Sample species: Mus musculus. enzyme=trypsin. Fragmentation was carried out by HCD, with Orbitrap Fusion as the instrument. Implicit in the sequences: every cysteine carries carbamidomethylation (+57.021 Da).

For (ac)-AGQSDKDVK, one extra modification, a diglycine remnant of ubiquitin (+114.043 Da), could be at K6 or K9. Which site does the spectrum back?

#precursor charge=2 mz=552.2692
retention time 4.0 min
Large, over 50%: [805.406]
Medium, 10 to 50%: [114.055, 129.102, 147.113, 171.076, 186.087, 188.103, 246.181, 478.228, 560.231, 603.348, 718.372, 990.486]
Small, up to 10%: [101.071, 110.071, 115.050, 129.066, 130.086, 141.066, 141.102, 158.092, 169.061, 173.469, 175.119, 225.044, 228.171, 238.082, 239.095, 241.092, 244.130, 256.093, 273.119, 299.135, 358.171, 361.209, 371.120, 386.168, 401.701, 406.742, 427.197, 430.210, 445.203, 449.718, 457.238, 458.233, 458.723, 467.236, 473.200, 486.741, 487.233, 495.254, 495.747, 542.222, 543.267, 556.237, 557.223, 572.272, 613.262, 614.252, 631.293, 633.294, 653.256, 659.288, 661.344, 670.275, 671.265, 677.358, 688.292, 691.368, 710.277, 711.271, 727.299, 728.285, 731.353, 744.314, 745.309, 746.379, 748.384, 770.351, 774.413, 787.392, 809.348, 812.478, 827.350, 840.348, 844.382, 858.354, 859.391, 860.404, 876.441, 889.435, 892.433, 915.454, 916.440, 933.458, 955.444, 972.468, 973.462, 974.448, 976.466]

Assigned site K6: (ac)-AGQSDK(gg)DVK. K6 fits y1 at 147.113, y2 at 246.181 and y3 at 361.209; the alternative, K9, fails to.

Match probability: 0.99
Marked peaks: y1 = 147.11, y2 = 246.18, y3 = 361.21, y4 = 603.35, y5 = 718.37, y6 = 805.41, y7 = 933.46, y7++ = 467.24, y8 = 990.49, y8++ = 495.75, b1 = 114.06, b2 = 171.08, b3 = 299.14, b4 = 386.17, b7 = 858.35, y1-H2O = 129.10, y1-NH3 = 130.09, y2-H2O = 228.17, y6-H2O = 787.39, y7-H2O = 915.45, y7-NH3 = 916.44, y7-H2O++ = 458.23, y7-NH3++ = 458.72, y8-H2O = 972.47, y8-NH3 = 973.46, y8-H2O++ = 486.74, y8-NH3++ = 487.23, b7-H2O = 840.35, a4 = 358.17, precursor-H2O++ = 543.27, internal-GQ-CO = 158.09, internal-GQ = 186.09, internal-GQS = 273.12, internal-SDK(gg) = 445.20, internal-K(gg)DV = 457.24, internal-DK(gg)D = 473.20, internal-SDK(gg)D = 560.23, internal-DK(gg)DV = 572.27, imm Q = 101.07